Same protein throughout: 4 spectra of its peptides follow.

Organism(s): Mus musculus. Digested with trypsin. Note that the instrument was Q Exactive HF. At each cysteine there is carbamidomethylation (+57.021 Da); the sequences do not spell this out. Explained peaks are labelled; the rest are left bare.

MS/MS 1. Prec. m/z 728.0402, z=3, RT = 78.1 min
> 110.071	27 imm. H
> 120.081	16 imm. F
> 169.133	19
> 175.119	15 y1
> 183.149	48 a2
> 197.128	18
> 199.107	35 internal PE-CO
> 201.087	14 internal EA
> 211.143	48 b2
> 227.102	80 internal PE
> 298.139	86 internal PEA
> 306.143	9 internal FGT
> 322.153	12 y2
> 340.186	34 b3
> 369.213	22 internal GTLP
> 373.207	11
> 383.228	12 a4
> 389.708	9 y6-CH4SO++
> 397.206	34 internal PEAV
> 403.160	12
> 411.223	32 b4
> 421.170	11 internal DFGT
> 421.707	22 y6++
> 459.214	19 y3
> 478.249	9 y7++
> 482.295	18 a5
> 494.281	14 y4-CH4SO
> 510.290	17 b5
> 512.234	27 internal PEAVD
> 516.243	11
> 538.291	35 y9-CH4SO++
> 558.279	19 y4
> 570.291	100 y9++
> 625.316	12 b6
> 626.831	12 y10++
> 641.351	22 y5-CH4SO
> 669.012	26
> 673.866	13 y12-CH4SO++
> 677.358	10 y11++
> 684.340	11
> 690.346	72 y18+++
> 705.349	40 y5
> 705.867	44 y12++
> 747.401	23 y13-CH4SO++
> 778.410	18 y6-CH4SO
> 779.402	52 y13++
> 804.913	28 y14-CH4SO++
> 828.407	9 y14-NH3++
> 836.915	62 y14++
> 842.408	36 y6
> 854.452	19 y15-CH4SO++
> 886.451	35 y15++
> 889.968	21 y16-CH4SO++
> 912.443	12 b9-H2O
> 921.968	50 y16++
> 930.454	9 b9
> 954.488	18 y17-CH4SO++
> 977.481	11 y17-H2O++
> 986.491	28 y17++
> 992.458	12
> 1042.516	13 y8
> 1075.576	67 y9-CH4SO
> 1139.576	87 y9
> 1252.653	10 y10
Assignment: LPEAVDFGTLPSLHFVHM(+15.99)R
Certainty: confident, 99%

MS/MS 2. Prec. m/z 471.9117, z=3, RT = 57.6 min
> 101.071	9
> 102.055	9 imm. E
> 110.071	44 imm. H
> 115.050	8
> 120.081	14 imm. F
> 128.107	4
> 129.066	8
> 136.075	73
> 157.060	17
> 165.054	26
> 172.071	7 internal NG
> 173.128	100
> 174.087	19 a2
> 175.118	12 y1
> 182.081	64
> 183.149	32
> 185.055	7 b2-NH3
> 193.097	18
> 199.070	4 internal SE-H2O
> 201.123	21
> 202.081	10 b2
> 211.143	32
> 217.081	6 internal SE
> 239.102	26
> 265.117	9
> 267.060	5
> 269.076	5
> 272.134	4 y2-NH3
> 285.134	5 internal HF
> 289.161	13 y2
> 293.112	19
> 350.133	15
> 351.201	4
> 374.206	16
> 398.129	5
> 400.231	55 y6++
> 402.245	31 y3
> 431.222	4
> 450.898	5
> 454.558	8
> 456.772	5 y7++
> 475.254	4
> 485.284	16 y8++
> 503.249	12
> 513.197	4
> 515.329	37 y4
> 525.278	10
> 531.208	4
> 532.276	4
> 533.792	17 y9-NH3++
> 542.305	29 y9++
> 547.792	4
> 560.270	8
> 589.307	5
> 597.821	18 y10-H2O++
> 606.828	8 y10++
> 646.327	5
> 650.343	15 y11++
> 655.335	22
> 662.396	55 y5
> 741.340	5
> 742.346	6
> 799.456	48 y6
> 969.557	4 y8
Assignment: NSENGIHFLLNR
Certainty: confident, 99%

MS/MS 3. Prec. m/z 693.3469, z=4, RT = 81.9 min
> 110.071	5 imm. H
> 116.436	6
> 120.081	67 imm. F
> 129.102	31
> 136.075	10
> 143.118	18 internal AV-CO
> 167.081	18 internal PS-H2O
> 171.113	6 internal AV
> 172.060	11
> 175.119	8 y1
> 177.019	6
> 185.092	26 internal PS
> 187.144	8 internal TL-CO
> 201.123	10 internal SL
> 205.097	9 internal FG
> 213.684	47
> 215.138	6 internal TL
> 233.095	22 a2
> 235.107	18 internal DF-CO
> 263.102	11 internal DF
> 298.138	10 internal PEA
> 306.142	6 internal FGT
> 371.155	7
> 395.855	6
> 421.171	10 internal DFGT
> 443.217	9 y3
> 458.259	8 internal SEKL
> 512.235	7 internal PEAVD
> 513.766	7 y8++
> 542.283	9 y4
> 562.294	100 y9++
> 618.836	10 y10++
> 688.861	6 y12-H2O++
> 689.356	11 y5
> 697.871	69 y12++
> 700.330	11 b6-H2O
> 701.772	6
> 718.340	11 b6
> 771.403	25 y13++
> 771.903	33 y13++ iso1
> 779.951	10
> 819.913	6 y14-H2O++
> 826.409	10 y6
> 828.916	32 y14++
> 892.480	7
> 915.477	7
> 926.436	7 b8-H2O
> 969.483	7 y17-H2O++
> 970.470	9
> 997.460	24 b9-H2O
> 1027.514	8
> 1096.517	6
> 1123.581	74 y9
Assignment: EMSEKLPEAVDFGTLPSLHFVHMR
Certainty: confident, 99%

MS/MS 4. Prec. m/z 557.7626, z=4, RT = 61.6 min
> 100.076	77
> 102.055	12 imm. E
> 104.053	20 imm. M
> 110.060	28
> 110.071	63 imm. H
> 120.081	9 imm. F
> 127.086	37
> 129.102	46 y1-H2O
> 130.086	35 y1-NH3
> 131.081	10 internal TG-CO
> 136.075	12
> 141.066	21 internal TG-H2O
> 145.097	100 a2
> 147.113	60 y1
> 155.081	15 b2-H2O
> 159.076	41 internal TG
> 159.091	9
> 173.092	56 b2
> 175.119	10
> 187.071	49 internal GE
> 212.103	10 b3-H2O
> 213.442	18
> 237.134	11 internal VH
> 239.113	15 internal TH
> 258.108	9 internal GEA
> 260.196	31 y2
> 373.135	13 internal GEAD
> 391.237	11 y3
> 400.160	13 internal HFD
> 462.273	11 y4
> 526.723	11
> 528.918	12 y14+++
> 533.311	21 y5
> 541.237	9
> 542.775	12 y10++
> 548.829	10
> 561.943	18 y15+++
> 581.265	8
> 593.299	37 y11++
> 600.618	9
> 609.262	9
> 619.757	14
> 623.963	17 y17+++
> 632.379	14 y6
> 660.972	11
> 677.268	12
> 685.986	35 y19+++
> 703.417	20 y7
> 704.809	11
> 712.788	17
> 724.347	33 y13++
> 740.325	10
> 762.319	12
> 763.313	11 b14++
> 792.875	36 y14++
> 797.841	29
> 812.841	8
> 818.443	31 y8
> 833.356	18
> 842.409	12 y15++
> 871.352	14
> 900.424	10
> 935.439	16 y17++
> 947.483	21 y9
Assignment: ATGEADVHFDTHEDAVAAMLK
Certainty: confident, 99%

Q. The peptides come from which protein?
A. G-rich sequence factor 1 (Grsf1, Q8C5Q4).

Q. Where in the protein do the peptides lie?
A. NSENGIHFLLNR (176-187), EMSEKLPEAVDFGTLPSLHFVHMR (382-405), LPEAVDFGTLPSLHFVHMR (387-405), ATGEADVHFDTHEDAVAAMLK (438-458).

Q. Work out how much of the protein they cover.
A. Residues covered: 57; residues in the protein: 479; coverage: 12%.